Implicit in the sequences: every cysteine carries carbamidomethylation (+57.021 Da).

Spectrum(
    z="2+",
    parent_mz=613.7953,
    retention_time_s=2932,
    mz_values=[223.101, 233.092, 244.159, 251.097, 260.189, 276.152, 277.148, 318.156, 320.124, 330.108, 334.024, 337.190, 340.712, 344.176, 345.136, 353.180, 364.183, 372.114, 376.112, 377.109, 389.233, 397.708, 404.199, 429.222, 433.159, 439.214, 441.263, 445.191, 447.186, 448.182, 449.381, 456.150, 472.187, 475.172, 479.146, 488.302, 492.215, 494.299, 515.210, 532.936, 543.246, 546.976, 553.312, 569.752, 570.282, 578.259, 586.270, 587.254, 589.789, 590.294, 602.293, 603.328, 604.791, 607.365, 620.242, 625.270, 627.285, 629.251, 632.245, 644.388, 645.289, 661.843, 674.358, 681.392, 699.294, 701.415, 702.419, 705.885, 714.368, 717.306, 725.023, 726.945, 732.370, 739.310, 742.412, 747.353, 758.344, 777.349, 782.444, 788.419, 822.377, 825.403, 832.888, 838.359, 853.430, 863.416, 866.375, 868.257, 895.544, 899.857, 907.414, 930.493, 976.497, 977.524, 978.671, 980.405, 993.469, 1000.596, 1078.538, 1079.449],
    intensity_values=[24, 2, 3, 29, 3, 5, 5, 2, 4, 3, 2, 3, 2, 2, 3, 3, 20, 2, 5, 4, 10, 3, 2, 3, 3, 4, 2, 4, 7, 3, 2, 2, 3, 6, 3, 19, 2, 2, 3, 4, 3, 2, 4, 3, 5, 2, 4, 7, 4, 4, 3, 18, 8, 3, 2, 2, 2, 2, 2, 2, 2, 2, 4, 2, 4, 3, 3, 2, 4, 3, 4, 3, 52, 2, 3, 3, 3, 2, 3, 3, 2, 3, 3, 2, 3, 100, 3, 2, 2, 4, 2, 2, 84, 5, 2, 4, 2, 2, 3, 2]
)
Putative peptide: SYIMEDVLEK
Assignment confidence: 99%
Chemical formula: C54H87N11O19S; Monoisotopic mass: 1225.5900 Da; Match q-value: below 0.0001; Residues the ladder does not order: E9-K10
Labelled peaks: 276.15 is y2, 389.23 is y3, 488.30 is y4, 603.33 is y5, 732.37 is y6, 863.42 is y7, 976.50 is y8, 570.28 is y9++, 251.10 is b2, 364.18 is b3, 838.36 is b7, 714.37 is y6-H2O, 233.09 is b2-H2O, 604.79 is p-H2O++, 376.11 is internal MED

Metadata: Protease for the digest: trypsin.